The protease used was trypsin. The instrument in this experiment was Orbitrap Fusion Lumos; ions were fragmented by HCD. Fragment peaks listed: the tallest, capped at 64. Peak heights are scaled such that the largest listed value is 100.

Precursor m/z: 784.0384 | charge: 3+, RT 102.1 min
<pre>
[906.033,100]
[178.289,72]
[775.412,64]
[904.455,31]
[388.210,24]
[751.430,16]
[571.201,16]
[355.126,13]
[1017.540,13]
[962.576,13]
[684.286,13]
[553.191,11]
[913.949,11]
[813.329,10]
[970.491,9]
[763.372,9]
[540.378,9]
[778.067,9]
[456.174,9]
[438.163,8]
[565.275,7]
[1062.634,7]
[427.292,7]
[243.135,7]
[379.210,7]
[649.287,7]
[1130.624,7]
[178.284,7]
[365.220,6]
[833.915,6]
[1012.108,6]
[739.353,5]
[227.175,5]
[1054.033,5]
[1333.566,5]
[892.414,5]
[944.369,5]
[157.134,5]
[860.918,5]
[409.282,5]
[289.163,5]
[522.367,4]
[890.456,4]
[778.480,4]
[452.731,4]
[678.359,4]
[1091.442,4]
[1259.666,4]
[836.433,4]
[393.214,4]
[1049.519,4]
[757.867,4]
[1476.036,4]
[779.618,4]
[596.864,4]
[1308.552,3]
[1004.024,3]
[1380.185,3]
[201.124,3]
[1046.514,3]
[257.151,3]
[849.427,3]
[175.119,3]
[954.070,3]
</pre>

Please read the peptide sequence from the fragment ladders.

A precursor at m/z 784.0384 with charge 3+ means a neutral mass of 2349.093 Da.

y-ion series, C-terminus onward, starting at 19.018 (water plus a proton):
y1 175.119: +156.101 = R
y3 379.210: +204.091 = tentatively F + G, order unknown
y 565.275: +186.065 = tentatively W, or A + D, or E + G, order unknown
y 678.359: +113.084 = L/I
y 775.412: +97.053 = P
y 904.455: +129.043 = E
y 1017.540: +113.085 = L/I
y 1130.624: +113.084 = L/I
y 1259.666: +129.042 = E
Remaining mass between the last y ion and MH+: 1090.43 = residues left unassigned

b series, N-terminal end first, starting from the mass of a proton (1.007):
b 355.126: +354.119 = residues left unassigned
b 456.174: +101.048 = T
b 571.201: +115.027 = D
b 684.286: +113.085 = L/I
b 813.329: +129.043 = E
b 944.369: +131.040 = M
b 1091.442: +147.073 = F
b 1333.566: +242.124 = tentatively E + L/I, or K + N, order unknown

Partial sequence: <354.119>TDLEMFELLEPL<186.065><204.091>R. Leu and Ile weigh the same, so both are written L.

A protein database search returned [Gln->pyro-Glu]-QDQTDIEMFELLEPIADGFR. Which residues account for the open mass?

354.119 = [Gln->pyro-Glu]-QDQ (calculated 354.118)
186.065 = AD (calculated 186.064)
204.091 = GF (calculated 204.090)
Its calculated mass is 2349.083 Da, and the precursor gives 2349.093.

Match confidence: 99%
Ion assignments:
  175.119 y1 +R
  379.210 y3 +GF
  565.275 y5 +AD
  678.359 y6 +I
  775.412 y7 +P
  388.210 y7++
  904.455 y8 +E
  452.731 y8++
  1017.540 y9 +L
  1130.624 y10 +L
  1259.666 y11 +E
  833.915 y14++ +EMF
  890.456 y15++ +I
  355.126 b3 +[Gln->pyro-Glu]-QDQ
  456.174 b4 +T
  571.201 b5 +D
  684.286 b6 +I
  813.329 b7 +E
  944.369 b8 +M
  1091.442 b9 +F
  1333.566 b11 +EL
  438.163 b4-H2O
  553.191 b5-H2O
  227.175 int. LL
  243.135 int. IE